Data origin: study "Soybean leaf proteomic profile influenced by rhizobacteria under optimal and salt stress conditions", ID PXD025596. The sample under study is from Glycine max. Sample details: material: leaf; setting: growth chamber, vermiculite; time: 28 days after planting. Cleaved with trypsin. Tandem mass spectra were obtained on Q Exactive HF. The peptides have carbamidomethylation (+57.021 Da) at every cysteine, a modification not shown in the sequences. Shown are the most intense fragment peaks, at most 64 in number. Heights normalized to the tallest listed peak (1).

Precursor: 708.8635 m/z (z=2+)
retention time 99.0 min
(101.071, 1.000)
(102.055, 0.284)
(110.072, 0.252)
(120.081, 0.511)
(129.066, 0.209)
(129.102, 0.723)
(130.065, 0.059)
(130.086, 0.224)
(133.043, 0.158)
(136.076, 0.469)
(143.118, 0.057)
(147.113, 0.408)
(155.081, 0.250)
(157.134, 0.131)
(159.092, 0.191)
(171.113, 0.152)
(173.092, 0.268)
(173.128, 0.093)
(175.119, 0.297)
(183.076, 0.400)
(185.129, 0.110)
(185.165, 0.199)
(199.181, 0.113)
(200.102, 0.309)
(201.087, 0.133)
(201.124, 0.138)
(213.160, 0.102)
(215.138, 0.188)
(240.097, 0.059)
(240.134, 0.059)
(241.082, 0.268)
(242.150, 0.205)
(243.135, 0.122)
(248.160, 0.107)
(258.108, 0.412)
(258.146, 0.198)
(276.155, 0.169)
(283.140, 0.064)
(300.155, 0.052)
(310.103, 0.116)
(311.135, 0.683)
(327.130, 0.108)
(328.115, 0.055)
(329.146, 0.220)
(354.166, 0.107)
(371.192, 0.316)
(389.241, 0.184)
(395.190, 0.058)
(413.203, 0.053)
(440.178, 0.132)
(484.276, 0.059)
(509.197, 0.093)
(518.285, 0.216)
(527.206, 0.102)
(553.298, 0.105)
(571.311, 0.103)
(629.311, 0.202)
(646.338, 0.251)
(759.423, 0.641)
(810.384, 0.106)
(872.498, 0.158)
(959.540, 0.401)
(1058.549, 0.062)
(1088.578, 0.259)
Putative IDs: {"EAQESILQEIEK": "99%"}
Elemental formula: C60H101N15O24 | Cleavages seen: 9 of 11 | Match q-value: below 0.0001
Interpreted peaks:
imm. Q: 101.071
a1: 102.055
y1-H2O: 129.102
y1-NH3: 130.086
y1: 147.113
a2: 173.092
b2-H2O: 183.076
b2: 201.087
y2-H2O: 258.146
y2: 276.155
b3-H2O: 311.135
b3: 329.146
internal-LQE: 371.192
y3: 389.241
b4-H2O: 440.178
internal-ILQE: 484.276
y4: 518.285
b5-H2O: 527.206
y5-NH3: 629.311
y5: 646.338
y6: 759.423
y8: 959.540
y9: 1088.578